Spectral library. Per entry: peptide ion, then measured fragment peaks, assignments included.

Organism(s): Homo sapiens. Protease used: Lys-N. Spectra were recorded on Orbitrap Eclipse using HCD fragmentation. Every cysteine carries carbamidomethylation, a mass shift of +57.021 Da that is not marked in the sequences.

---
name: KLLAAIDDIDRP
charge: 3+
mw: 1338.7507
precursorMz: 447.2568
msms:
  120.081: 244
  129.102: 384
  149.045: 197
  155.118: 132
  175.120: 84
  193.254: 86
  201.123: 163  # int ID-28
  229.028: 420
  229.116: 91  # int ID
  270.691: 83
  272.171: 141  # y2
  343.017: 252
  353.193: 97
  359.030: 272
  360.027: 225
  361.025: 999
  362.024: 218
  371.235: 95
  387.198: 568  # y3
  415.954: 118
  426.310: 160  # b4
  433.789: 100
  469.353: 139
  497.343: 705  # b5
  500.281: 424  # y4
  510.670: 258
  566.805: 104
  610.433: 111  # b6
  615.307: 498  # y5
  730.332: 609  # y6
  731.346: 195
  840.484: 121  # b8
Confidence: firm, 99%